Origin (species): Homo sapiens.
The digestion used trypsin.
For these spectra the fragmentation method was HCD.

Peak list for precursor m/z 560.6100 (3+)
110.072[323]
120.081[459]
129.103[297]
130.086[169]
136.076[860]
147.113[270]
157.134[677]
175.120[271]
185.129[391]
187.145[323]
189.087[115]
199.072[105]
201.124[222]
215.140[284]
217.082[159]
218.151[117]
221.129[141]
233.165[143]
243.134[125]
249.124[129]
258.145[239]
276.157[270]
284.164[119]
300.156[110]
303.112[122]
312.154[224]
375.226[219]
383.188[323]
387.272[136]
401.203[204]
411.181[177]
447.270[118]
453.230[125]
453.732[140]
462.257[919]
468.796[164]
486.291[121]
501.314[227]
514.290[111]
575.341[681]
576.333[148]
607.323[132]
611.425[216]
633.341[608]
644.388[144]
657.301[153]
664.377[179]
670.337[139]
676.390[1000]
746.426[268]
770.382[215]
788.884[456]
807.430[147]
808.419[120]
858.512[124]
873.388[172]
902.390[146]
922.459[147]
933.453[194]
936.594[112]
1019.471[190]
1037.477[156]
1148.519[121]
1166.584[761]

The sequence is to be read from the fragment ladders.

A precursor at m/z 560.6100 with charge 3+ means a neutral mass of 1678.808 Da.

The y-ion series, read from the C-terminus, with a start of 19.018 (water plus a proton):
y1 147.113: +128.095 = K
y2 276.157: +129.044 = E
y3 375.226: +99.069 = V
y4 462.257: +87.031 = S
y5 575.341: +113.084 = L/I
y6 676.390: +101.049 = T
y7 807.430: +131.040 = M
y8 922.459: +115.029 = D
y9 1037.477: +115.018 = D
Mass difference, last y ion to MH+: 642.34 = a gap, left open

b series, reading in from the N-terminus, initial value a proton (1.007):
b2 185.129: +184.122 = a gap consistent with A + L/I
b3 300.156: +115.027 = D
b4 401.203: +101.047 = T
b5 514.290: +113.087 = L/I
b 873.388: +359.098 = a gap, left open

The complement of y 1037.477 lies 129.06 from b 514.290: E

Sequence with mass gaps: <184.122>DTLEDDMTLSVEK. Each L may be isoleucine.

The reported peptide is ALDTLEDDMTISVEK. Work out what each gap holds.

Gap 184.122 -> AL (184.121)
Its calculated mass is 1678.797 Da, and the precursor gives 1678.808.

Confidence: very high
Peaks accounted for: 129.103 y1-H2O; 130.086 y1-NH3; 147.113 y1; 157.134 a2; 185.129 b2; 258.145 y2-H2O; 276.157 y2; 300.156 b3; 375.226 y3; 401.203 b4; 462.257 y4; 486.291 a5; 514.290 b5; 575.341 y5; 676.390 y6; 807.430 y7; 873.388 b8; 922.459 y8; 1019.471 y9-H2O; 1037.477 y9; 1148.519 y10-H2O